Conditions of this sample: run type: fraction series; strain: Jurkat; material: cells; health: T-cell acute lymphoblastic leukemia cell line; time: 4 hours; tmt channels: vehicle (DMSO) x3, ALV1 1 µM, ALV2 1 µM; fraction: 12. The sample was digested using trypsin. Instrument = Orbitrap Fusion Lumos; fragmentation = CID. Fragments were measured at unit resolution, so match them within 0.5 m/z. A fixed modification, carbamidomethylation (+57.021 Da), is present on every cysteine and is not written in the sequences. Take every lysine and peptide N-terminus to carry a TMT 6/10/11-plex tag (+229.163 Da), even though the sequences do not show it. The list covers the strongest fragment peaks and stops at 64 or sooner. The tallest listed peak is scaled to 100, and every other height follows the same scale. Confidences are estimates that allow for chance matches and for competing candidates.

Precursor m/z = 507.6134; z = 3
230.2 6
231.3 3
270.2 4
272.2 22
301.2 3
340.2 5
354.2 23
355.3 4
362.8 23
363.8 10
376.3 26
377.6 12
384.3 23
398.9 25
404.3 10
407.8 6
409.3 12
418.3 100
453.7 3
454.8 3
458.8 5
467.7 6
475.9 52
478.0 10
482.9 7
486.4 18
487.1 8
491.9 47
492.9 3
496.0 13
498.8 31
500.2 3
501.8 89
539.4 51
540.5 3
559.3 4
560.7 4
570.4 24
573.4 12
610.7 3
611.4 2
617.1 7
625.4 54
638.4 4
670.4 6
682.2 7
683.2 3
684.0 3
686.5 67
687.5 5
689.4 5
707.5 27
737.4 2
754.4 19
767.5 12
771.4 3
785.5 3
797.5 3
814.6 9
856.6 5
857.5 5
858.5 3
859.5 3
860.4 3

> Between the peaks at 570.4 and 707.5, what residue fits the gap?
Between the peaks lies a gap of 137.1, matching histidine (H), for which the residue mass is 137.1.

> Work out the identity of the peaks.
ion	m/z
y1	376.3
y2	539.4
y3	686.5
y4	814.6
b1	301.2
b4	570.4
b5	707.5
b5++	354.2
b6++	418.3
b7++	491.9
b8++	573.4
b5-H2O	689.4
b6-H2O++	409.3
precursor-H2O+++	501.8
y2 iso1	540.5
y3 iso1	687.5

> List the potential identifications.
APGDHQFYK
Reliability: 0.99
Also possible: nothing close

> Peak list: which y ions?
y1, y2, y3 and y4.

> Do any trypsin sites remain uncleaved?
Count: 0.

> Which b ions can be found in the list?
b1, b4, b5, b6, b7 and b8.

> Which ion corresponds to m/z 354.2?
The peak at m/z 354.2 comes from b5++, that is, the first 5 residues (APGDH), charge 2+.